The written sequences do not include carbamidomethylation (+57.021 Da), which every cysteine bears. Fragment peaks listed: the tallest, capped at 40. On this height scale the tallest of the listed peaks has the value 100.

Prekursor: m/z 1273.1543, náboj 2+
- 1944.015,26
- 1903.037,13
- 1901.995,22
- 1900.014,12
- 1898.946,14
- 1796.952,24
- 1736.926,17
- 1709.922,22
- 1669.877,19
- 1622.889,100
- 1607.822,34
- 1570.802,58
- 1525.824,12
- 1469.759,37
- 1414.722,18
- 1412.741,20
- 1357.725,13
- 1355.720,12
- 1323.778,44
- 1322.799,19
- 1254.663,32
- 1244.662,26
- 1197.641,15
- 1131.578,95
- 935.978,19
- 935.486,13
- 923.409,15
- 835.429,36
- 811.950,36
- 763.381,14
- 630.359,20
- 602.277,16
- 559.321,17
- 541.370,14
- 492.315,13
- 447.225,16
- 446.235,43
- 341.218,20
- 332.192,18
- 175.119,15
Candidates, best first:
- GSTENIFSSPPALLPAQPSLEAYR, probability 0.90
Backbone bonds with an ion: 9 of 23; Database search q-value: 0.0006; Precursor neutral mass: 2544.294 Da; Residues the ladder does not order: G1-I6, P11-L13, P15-Q17, P18-Y23
Matched peaks:
ion	m/z
y1+	175.12
y7+	835.43
y10+	1131.58
y11+	1244.66
y14+	1525.82
y15+	1622.89
y15++	811.95
y16+	1709.92
y17+	1796.95
y18+	1944.02
b6+	602.28
b9+	923.41
b14+	1414.72
int(PPALL)	492.32

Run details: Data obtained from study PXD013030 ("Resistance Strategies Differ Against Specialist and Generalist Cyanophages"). Experimental condition: organism: Synechococcus; treatment: cyanophage infection. Proteins were proteolysed with trypsin. Instrument: Q Exactive, HCD.